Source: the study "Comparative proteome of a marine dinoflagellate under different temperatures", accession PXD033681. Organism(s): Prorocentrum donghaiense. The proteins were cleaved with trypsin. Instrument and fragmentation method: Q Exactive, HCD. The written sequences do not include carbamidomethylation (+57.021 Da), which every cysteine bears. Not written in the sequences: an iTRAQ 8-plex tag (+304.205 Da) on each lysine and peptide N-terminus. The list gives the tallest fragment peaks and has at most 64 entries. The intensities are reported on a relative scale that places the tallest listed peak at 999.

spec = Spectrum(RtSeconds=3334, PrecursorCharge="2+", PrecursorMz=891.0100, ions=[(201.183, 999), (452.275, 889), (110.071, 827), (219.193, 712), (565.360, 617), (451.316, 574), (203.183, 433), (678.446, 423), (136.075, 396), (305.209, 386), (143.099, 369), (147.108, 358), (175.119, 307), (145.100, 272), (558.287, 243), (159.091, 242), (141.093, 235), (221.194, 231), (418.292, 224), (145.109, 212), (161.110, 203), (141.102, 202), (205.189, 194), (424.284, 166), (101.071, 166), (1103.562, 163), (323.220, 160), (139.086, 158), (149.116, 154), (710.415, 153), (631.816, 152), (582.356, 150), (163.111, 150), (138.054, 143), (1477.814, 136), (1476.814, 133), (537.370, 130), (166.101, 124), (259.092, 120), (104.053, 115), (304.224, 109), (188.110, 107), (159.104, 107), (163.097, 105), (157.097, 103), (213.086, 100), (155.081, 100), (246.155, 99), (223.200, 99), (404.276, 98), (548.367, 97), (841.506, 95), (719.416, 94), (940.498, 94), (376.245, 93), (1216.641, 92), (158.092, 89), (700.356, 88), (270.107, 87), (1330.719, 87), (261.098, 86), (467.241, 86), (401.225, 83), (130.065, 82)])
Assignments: 451.316 (y1 +K) | 582.356 (y2 +M) | 710.415 (y4 +GA) | 940.498 (y6 +TE) | 1103.562 (y7 +Y) | 1216.641 (y8 +I) | 452.275 (b1 +F) | 565.360 (b2 +L) | 678.446 (b3 +I) | 841.506 (b4 +Y) | 424.284 (a1) | 537.370 (a2) | 104.053 (Imm-M) | 136.075 (Imm-Y) | 305.209 (intact tag)
Best candidate: FLIYTEGAMK
Conf.: 99%
Modifications: only the fixed ones | Molecular formula: C69[13C]14H133N17[15N]2O21S | Monoisotopic mass: 1780.0055 Da | Precursor error: -0.0 ppm | Bond coverage: 7 of 9 | Observed mass: 1780.005 Da | Order taken from the database: T5-E6, G7-A8